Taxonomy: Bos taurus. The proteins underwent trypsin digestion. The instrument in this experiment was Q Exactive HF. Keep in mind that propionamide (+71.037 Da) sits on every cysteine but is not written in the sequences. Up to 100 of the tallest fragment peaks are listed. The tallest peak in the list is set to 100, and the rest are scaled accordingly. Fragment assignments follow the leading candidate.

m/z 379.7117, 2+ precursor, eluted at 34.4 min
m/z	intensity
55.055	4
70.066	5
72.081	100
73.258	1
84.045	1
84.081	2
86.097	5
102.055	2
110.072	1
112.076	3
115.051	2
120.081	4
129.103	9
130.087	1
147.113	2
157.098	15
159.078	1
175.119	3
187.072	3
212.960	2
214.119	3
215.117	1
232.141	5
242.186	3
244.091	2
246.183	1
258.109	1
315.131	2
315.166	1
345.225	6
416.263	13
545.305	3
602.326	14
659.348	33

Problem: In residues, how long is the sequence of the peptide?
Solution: Residue count: 8.

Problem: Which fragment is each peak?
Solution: 175.119 -> y(1) +R, 232.141 -> y(2) +G, 345.225 -> y(3) +L, 416.263 -> y(4) +A, 545.305 -> y(5) +E, 602.326 -> y(6) +G, 659.348 -> y(7) +G, 157.098 -> b(2) +VG, 214.119 -> b(3) +G, 215.117 -> y(2)-NH3, 129.103 -> a(2), 115.051 -> internal GG, 159.078 -> internal GE-CO, 187.072 -> internal GE, 244.091 -> internal GGE, 258.109 -> internal GEA, 315.131 -> internal GGEA, 72.081 -> immonium V, 84.045 -> immonium E-H2O, 86.097 -> immonium L/I, 102.055 -> immonium E

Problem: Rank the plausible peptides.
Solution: VGGEALGR
How sure: 99%
Other contenders: none in contention

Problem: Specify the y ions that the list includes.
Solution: y1, y2, y3, y4, y5, y6 and y7.

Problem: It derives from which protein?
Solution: Hemoglobin fetal subunit beta (P02081), residues 22 to 29; number of other genes with the same peptide: 2.

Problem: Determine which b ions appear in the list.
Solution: b2 and b3.

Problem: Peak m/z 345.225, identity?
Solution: The signal at m/z 345.225 corresponds to y(3), namely the last 3 residues (LGR), charge 1+.